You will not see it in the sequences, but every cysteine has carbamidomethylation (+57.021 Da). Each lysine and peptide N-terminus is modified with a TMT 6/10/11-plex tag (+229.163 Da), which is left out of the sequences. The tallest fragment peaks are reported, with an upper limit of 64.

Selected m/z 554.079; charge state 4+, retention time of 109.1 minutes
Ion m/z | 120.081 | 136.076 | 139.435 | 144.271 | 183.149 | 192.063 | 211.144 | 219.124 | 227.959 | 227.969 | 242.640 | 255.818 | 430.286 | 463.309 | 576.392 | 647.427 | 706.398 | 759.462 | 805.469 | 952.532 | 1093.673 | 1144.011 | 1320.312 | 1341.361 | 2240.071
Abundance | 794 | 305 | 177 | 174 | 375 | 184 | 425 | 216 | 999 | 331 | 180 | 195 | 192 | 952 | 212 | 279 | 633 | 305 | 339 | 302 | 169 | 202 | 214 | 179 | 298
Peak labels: 120.081 = Imm-F; 136.076 = Imm-Y; 183.149 = LP-CO internal; 211.144 = LP internal; 430.286 = b2; 463.309 = y2; 576.392 = y3; 647.427 = y4; 706.398 = b4; 805.469 = b5; 952.532 = b6
Likeliest peptide: ISFEVFLPIYQAISK
Est. probability: 99%
Mods: only the fixed ones; Chemical formula: C102[13C]8H171N19[15N]2O26; Calculated monoisotopic mass: 2212.2913 Da; Bonds covered: 7 of 14; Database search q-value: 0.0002; Source protein: Myosin-2 essential light chain (Mlc-c, P54357); Observed mass: 2212.287 Da

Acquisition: Derived from Drosophila melanogaster. Conditions of this sample: material: embryos; time: 18-24 h after egg laying; extract: anti-HA immunoprecipitation; mixed conditions: BRWD3-HA IP and Oregon-R control IP, 3 replicates each. Protease used: trypsin. Setup: Orbitrap Fusion, HCD.